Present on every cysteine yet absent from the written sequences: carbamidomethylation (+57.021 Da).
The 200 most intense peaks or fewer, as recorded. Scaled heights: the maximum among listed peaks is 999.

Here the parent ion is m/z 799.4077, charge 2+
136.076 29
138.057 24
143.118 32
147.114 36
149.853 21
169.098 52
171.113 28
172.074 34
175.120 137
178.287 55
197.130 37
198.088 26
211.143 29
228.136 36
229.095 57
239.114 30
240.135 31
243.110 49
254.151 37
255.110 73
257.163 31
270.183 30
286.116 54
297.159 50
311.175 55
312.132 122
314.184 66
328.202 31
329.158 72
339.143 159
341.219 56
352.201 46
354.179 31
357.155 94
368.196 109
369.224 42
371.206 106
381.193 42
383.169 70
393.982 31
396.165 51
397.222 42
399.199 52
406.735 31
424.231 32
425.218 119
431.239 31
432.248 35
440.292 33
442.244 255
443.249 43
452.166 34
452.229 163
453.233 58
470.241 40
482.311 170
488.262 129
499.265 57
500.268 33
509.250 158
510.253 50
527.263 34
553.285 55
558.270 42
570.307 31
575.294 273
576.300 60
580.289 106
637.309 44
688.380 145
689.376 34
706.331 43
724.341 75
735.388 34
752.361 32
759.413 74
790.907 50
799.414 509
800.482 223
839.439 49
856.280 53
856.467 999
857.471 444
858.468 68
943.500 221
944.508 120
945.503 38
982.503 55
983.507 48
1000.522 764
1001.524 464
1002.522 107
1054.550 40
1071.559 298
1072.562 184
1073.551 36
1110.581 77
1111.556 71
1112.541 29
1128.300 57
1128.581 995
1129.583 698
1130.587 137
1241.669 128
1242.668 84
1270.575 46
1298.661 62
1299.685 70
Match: AGGGGGLGAGSPALSGGQAR
Posterior probability: 0.99
Modifications: none
Monoisotopic mass: 1596.7968 Da
Precursor error: +2.5 ppm
Bond coverage: 14 of 19
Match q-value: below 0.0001
Stretches of unproven order: A1-G2, G17-A19
Fragment assignments:
internal GL-CO 143.118
internal PA 169.098
internal GL 171.113
internal GGG 172.074
y1+ 175.120
internal GGL 228.136
internal GGGG 229.095
b4+ 243.110
a6+ 329.158
b6-H2O+ 339.143
b6+ 357.155
y4+ 431.239
a7+ 442.244
a7+ 13C 443.249
b7-H2O+ 452.229
b7-H2O+ 13C 453.233
b7+ 470.241
y5+ 488.262
a8+ 499.265
a8+ 13C 500.268
b8-H2O+ 509.250
b8-H2O+ 13C 510.253
b8+ 527.263
y6-NH3+ 558.270
y6+ 575.294
y6+ 13C 576.300
b9-H2O+ 580.289
b10-H2O+ 637.309
y7+ 688.380
b11-H2O+ 724.341
y18++ 735.388
y8+ 759.413
precursor-NH3++ 790.907
precursor++ 799.414
y9-NH3+ 839.439
y9+ 856.467
y9+ 13C 857.471
y9+ 13C2 858.468
y10+ 943.500
y10+ 13C 944.508
y10+ 13C2 945.503
y11-H2O+ 982.503
y11-H2O+ 13C 983.507
y11+ 1000.522
y11+ 13C 1001.524
y11+ 13C2 1002.522
y12+ 1071.559
y12+ 13C 1072.562
y13-H2O+ 1110.581
y13-NH3+ 1111.556
y13+ 1128.581
y13+ 13C 1129.583
y13+ 13C2 1130.587
y14+ 1241.669
y14+ 13C 1242.668

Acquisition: Organism(s): Zalophus californianus. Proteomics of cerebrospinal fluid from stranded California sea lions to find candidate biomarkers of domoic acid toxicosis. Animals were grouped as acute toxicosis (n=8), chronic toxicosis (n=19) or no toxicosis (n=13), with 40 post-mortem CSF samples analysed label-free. Sample details: material: cerebrospinal fluid; setting: stranded animals in rehabilitation, collected post-mortem. The sample was digested using trypsin. MS/MS acquired on Orbitrap Fusion Lumos.